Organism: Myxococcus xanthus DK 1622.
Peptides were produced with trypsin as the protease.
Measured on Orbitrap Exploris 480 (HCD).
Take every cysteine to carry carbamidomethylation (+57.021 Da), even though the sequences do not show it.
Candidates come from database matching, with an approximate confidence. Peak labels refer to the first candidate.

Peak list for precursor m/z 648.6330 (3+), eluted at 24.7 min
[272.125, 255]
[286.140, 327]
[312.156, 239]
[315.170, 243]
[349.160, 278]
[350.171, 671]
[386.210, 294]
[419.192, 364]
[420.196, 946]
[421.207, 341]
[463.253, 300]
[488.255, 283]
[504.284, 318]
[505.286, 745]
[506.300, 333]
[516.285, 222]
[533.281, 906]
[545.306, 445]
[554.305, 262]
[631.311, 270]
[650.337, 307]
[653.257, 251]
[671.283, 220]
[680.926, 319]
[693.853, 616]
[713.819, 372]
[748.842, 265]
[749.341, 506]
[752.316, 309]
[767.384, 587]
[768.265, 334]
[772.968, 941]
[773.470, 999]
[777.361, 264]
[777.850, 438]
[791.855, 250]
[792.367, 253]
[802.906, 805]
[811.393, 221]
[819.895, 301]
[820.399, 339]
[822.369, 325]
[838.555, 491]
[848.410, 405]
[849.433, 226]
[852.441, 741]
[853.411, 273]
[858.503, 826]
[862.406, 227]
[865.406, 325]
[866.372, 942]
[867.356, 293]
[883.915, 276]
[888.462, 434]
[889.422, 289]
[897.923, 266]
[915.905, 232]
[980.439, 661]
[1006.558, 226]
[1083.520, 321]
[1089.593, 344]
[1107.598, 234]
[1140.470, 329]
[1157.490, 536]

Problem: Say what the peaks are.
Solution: y_13-H2O++ 713.819, b_13++ 748.842, b_7 752.316, b_14++ 777.361, b_16-H2O++ 853.411, b_16++ 862.406, b_8 865.406, y_16++ 866.372, b_17-NH3++ 889.422, b_17++ 897.923, y_17++ 915.905, b_9 980.439, b_10 1140.470

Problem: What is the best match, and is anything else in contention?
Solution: LVDGDHDIDCKIDGIGAM
Posterior probability: 99%

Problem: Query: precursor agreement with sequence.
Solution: The m/z should be 648.6328 in theory, so the error is +0.4 ppm.

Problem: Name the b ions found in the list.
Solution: b7, b8, b9, b10, b13, b14, b16 and b17.

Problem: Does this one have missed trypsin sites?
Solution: After K11; 1 in total.